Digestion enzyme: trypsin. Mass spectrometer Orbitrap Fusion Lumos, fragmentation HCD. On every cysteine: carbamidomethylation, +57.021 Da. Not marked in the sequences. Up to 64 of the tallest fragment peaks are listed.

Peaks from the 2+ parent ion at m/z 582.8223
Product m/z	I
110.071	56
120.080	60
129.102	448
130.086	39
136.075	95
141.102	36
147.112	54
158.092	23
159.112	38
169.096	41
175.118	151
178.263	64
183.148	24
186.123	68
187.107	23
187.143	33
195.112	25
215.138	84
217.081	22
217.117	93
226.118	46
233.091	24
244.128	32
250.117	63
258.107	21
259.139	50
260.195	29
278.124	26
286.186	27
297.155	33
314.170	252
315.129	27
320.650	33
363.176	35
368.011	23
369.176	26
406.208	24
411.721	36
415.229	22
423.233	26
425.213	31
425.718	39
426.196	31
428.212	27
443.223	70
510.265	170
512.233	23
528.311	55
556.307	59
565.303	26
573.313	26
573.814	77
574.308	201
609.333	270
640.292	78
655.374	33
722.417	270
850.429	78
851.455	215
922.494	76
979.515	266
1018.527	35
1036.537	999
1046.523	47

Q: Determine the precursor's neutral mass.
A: Taking the proton mass 1.00728 off the m/z and then multiplying by 2 gives 1163.630 Da.

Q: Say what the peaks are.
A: y1 +R (175.118), y3 +FT (423.233), y4 +S (510.265), y5 +V (609.333), y6 +I (722.417), y7 +E (851.455), y8 +A (922.494), y9 +G (979.515), y10 +G (1036.537), b2 +KG (186.123), b5 +GAE (443.223), b6 +I (556.307), b7 +V (655.374), y1-NH3 (158.092), y2-NH3 (259.139), y3-NH3 (406.208), y10-H2O (1018.527), b2-NH3 (169.096), b3-NH3 (226.118), b4-NH3 (297.155), b5-H2O (425.213), b5-NH3 (426.196), a5 (415.229), a6 (528.311), precursor-H2O^2 (573.814), precursor-NH3^2 (574.308), int. VS-CO (159.112), int. VS (187.107), int. GAE (258.107), int. AEI (314.170), int. GGAE (315.129), F immonium (120.080)

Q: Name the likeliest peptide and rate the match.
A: KGGAEIVSFTR - 0.99